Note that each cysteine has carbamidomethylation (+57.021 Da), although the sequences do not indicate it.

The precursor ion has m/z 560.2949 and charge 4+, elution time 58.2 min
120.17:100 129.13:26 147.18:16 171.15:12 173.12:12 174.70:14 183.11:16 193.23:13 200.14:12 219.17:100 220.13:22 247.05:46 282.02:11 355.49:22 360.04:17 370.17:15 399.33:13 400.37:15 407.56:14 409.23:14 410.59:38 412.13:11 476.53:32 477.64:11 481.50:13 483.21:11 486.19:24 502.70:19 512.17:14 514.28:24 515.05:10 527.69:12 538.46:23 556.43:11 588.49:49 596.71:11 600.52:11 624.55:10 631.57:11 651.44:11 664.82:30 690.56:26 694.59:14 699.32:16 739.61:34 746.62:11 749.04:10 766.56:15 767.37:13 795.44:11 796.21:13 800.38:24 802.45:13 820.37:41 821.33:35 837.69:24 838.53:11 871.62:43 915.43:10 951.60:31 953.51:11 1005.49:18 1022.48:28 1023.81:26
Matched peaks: immonium F (120.17), y1-H2O (129.13), y1 (147.18), a2 (219.17), b2 (247.05), y8 2+ (410.59), y9 2+ (476.53), y12 2+ (596.71), y15 2+ (746.62), y16 2+ (796.21), y8-H2O (802.45), y8 (820.37), b9-H2O (915.43), y9 (951.60), y10 (1022.48)
Potential peptides: {"FVTATKVDALAVAMGTSHGAYK": "90%"}
Modified residues: none
Mass error: -0.4 ppm
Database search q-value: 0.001
Protein: Fructose-1,6-bisphosphate aldolase (fba, A0A1S1NYK5)
Protein positions: 181-202
Neutral mass: 2237.150 Da
Residues whose order the peaks leave open: F1-V2, T3-K6, D8-L10, A11-V12, G15-Y21

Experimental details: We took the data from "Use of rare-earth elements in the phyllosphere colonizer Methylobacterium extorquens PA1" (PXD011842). The material is from Methylorubrum extorquens PA1. Experimental condition: strain: PA1; material: bacterial cells. The digestion used trypsin. The mass spectrometer used was Orbitrap Fusion, with HCD as the fragmentation method. Fragments were measured at unit resolution, so match them within 0.5 m/z.